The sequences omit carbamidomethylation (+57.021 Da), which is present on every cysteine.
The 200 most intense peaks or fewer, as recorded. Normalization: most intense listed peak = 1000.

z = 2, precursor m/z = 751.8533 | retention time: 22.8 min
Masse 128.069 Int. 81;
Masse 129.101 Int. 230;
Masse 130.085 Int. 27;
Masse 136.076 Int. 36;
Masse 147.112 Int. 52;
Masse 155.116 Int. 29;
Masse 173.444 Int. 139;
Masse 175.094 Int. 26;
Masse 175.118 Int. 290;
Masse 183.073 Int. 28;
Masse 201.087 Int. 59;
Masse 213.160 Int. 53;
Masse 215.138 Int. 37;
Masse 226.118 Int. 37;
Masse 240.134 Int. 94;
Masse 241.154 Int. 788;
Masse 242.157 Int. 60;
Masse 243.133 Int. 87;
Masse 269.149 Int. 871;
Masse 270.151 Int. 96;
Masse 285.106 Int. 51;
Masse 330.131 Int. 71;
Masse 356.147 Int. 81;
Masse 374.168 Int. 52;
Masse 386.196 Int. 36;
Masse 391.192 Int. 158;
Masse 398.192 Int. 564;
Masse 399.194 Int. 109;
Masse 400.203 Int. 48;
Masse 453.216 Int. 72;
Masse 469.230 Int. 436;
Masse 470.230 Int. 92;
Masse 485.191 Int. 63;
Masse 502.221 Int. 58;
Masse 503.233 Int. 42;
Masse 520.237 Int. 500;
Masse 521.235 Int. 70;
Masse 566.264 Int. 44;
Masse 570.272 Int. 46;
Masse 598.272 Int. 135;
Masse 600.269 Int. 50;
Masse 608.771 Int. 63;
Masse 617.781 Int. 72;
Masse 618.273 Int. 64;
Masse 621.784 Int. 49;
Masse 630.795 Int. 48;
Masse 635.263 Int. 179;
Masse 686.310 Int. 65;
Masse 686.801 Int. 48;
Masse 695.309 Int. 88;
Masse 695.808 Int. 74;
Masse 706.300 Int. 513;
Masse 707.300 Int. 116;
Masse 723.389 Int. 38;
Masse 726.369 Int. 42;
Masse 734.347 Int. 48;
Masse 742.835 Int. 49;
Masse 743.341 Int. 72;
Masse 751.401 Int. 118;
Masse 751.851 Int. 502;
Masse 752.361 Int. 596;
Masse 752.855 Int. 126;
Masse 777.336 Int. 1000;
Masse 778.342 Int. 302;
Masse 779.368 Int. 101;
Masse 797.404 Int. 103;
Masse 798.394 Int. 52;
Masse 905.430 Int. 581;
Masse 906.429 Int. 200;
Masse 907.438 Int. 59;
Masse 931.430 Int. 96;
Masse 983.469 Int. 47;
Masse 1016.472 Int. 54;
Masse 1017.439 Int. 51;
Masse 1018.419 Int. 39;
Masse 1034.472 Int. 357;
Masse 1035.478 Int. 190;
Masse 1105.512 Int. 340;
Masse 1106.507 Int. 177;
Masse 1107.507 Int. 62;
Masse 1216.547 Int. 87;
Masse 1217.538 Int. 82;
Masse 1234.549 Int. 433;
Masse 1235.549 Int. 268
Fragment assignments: 175.12 -> y1, 391.19 -> y3, 520.24 -> y4, 635.26 -> y5, 706.30 -> y6, 777.34 -> y7, 905.43 -> y8, 453.22 -> y8++, 1034.47 -> y9, 1105.51 -> y10, 1234.55 -> y11, 617.78 -> y11++, 269.15 -> b2, 398.19 -> b3, 469.23 -> b4, 598.27 -> b5, 726.37 -> b6, 797.40 -> b7, 983.47 -> b9, 600.27 -> b11++, 374.17 -> y3-NH3, 502.22 -> y4-H2O, 1016.47 -> y9-H2O, 1017.44 -> y9-NH3, 1216.55 -> y11-H2O, 608.77 -> y11-H2O++, 241.15 -> a2, 743.34 -> precursor-NH3++, 751.85 -> precursor++, 201.09 -> int(EA), 330.13 -> int(EEA), 242.16 -> a2 iso1, 270.15 -> b2 iso1, 399.19 -> b3 iso1, 470.23 -> b4 iso1, 521.24 -> y4 iso1, 707.30 -> y6 iso1, 778.34 -> y7 iso1, 906.43 -> y8 iso1, 907.44 -> y8 iso2, 1035.48 -> y9 iso1, 1106.51 -> y10 iso1, 1107.51 -> y10 iso2, 1235.55 -> y11 iso1
Putative IDs:
  [+26.0157]-LEEAEKAADESER	0.70
  another sequence or form	0.30

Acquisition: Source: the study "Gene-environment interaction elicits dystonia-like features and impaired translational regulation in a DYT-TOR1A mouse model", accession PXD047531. The sample material stems from Mus musculus. Sample details: material: cerebral cortex; treatment: naive (no nerve injury); fraction: 5. The digest was prepared with trypsin. MS instrument: Orbitrap Fusion | fragmentation: HCD.